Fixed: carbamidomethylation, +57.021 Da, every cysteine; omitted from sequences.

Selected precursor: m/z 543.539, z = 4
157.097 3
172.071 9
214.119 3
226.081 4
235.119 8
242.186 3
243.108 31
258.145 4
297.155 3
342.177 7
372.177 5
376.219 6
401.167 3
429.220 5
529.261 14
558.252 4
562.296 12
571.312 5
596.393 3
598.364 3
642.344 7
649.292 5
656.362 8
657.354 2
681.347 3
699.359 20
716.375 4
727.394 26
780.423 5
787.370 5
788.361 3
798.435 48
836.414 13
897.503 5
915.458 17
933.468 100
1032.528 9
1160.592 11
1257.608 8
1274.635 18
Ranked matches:
  GVLKEEAAVNGAVPHHWTQK (0.99)
Mods: none; Formula: C97H151N29O28; Explained intensity: 86%; Bonds covered: 12 of 19; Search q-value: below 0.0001; Precursor neutral mass: 2170.127 Da; Order taken from the database: G1-V2, L3-E6, G11-A12, T18-K20
Annotation:
| m/z | ion |
|---|---|
| 157.097 | b2 |
| 172.071 | NG internal |
| 214.119 | VN internal |
| 235.119 | PH internal |
| 242.186 | a3 |
| 243.108 | NGA internal |
| 258.145 | y2-NH3 |
| 342.177 | AVNG internal |
| 372.177 | PHH internal |
| 376.219 | y3 |
| 401.167 | EEAA internal |
| 558.252 | PHHW internal |
| 562.296 | y4 |
| 656.362 | b6 |
| 681.347 | y5-H2O |
| 699.359 | y5 |
| 727.394 | b7 |
| 780.423 | b8-H2O |
| 798.435 | b8 |
| 836.414 | y6 |
| 897.503 | b9 |
| 915.458 | y7-H2O |
| 933.468 | y7 |
| 1032.528 | y8 |
| 1160.592 | y10 |
| 1257.608 | y11-NH3 |
| 1274.635 | y11 |

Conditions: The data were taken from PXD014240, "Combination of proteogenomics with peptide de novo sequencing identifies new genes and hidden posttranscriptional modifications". The sample was taken from Sordaria macrospora. Experimental condition: strain: R19027 (wild type); genotype: wild type; genome: PRJNA391581; material: mycelium; time: 7 days; medium: BMM liquid medium; method: trypsin digestion, pH 8. Proteolysis was carried out with trypsin.